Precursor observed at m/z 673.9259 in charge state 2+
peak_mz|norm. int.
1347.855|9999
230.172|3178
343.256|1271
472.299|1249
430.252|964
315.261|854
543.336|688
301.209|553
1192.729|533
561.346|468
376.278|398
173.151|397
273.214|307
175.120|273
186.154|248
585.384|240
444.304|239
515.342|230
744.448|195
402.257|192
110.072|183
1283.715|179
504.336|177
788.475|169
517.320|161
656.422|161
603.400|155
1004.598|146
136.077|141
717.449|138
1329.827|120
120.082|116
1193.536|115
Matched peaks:
230.172  tag ion
315.261  a1
343.256  b1
376.278  y1
504.336  y2
517.320  b3
603.400  y3
717.449  y4
744.448  b5
1004.598  y7
Interpretation: [+229.1629]-LSSINVQK[+229.1629] [very likely]
Modifications: a TMT 6/10/11-plex tag on the N-terminus and a TMT 6/10/11-plex tag on K8 | Chemical formula: C54[13C]8H109N13[15N]2O17 | Monoisotopic mass: 1345.8335 Da | Precursor error: +2.8 ppm | Share of listed intensity explained: 27% | Cleavages seen: 6 of 7 | Protein match: Glutathione S-transferase (H16_A2663, Q0K8C8) | Residues the ladder does not order: none

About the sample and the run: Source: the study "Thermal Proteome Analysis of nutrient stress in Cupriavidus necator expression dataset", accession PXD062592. Taxon: Cupriavidus necator H16. Sample conditions: strain: H16; material: cells. Cleavage enzyme: trypsin. MS instrument: Q Exactive. Multiply charged fragments may be listed at their singly charged m/z, since the data were charge-deconvoluted.